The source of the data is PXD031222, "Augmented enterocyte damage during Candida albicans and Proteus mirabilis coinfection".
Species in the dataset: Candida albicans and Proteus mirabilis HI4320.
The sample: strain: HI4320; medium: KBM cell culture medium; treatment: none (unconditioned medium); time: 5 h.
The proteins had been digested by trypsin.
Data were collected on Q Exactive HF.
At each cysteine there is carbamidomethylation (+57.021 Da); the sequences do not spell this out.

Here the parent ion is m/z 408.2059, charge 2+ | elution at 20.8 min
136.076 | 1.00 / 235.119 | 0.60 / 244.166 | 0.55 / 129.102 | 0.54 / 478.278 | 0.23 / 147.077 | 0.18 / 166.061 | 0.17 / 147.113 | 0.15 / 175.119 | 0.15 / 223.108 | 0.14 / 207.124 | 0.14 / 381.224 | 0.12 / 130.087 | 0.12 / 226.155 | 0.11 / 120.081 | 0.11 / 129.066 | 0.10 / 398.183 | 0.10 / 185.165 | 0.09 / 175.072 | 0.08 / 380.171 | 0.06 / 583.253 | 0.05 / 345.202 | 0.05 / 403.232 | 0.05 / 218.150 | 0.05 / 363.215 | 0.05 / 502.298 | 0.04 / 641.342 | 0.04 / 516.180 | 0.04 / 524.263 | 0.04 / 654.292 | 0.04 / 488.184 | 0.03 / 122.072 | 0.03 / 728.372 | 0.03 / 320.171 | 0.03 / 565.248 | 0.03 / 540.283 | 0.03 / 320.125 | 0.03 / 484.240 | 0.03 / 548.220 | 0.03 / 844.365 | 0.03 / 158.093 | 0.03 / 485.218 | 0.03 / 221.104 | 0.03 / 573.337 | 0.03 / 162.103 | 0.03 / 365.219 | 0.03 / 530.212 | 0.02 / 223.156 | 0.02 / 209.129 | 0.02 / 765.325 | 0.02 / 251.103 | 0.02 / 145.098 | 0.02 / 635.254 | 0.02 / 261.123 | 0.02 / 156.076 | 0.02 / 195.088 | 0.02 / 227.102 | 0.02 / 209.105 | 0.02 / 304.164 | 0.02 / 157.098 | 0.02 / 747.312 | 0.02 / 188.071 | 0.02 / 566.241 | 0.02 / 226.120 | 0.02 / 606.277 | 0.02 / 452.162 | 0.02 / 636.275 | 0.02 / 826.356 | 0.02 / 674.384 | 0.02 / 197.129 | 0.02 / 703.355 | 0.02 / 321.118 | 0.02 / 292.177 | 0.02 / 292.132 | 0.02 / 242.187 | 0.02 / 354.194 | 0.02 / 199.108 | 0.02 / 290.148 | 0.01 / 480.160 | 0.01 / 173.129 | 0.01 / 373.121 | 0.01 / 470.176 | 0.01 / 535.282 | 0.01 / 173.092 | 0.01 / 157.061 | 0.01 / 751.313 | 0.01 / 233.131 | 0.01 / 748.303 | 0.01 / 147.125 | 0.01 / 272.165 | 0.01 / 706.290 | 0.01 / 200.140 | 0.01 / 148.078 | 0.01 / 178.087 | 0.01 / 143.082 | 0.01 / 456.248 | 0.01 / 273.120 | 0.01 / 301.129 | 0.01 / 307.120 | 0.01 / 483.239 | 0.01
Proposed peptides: {"SSYPHPK": "99%"}
Mods: none
Elemental formula: C37H54N10O11
Intensity explained: 51%
Taxon: Proteus mirabilis
Cleavage: one end was not made by the enzyme
Labelled peaks: 147.113 is y1, 244.166 is y2, 381.224 is y3, 478.278 is y4, 641.342 is y5, 728.372 is y6, 175.072 is b2, 129.102 is y1-H2O, 130.087 is y1-NH3, 226.155 is y2-H2O, 363.215 is y3-H2O, 157.061 is b2-H2O, 320.125 is b3-H2O, 147.077 is a2, 398.183 is internal YPH, 485.218 is internal SYPH, 136.076 is imm Y, 148.078 is a2 isotope